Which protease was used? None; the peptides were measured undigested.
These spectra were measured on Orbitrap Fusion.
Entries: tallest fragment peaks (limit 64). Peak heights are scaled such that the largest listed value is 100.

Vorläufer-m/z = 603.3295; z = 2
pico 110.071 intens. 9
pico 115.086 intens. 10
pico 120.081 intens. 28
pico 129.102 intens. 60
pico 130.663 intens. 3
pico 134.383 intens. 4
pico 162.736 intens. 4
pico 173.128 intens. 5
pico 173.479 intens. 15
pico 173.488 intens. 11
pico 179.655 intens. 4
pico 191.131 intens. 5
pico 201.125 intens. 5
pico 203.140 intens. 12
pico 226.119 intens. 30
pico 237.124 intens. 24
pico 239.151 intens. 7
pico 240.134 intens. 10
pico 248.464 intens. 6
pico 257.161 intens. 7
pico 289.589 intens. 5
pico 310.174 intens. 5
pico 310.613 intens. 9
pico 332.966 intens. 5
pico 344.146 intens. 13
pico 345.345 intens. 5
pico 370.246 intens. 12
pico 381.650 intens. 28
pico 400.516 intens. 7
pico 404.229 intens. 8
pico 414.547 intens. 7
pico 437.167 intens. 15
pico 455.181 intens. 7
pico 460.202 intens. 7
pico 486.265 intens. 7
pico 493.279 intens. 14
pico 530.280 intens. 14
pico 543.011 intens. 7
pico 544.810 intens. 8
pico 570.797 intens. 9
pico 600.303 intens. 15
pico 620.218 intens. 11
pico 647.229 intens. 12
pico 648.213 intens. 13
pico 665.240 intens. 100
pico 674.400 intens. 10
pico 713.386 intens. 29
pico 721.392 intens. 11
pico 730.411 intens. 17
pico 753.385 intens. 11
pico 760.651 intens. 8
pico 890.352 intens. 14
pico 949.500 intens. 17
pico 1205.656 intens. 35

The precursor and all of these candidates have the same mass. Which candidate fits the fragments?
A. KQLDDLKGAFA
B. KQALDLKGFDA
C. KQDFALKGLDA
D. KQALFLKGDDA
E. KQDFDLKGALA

Option A.

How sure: 0.99
Annotated peaks: F immonium = 120.081, y2 = 237.124, b2-H2O = 239.151, b2-NH3 = 240.134, b2 = 257.161, internal LDD = 344.146, b3 = 370.246, internal KGAF = 404.229, y5 = 493.279, y10-H2O++ = 530.280, b5 = 600.303, b6 = 713.386, y7 = 721.392, y9 = 949.500, precursor = 1205.656